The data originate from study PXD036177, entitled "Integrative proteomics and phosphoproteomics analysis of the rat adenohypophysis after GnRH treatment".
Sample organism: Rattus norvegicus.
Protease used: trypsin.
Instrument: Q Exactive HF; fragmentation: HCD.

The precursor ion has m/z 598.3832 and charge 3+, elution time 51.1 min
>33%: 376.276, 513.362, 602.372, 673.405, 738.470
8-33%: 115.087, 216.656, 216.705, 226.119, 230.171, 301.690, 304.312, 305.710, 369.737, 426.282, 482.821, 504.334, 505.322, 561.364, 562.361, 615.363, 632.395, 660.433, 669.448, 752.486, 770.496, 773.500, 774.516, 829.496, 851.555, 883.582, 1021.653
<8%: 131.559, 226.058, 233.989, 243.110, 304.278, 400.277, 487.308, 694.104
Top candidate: [+229.1629]-GLIPQLIGVAPEK[+229.1629] [50%]; or [+229.1629]-GLLPQLLGVAPEK[+229.1629] [50%]
Fragment assignments (top candidate):
376.276: y1+
505.322: y2+
602.372: y3+
301.690: y3++
673.405: y4+
829.496: y6+
400.277: b2+
513.362: b3+
738.470: b5+
851.555: b6+
1021.653: b8+
487.308: y2-H2O+
226.119: int PQ
230.171: tag ion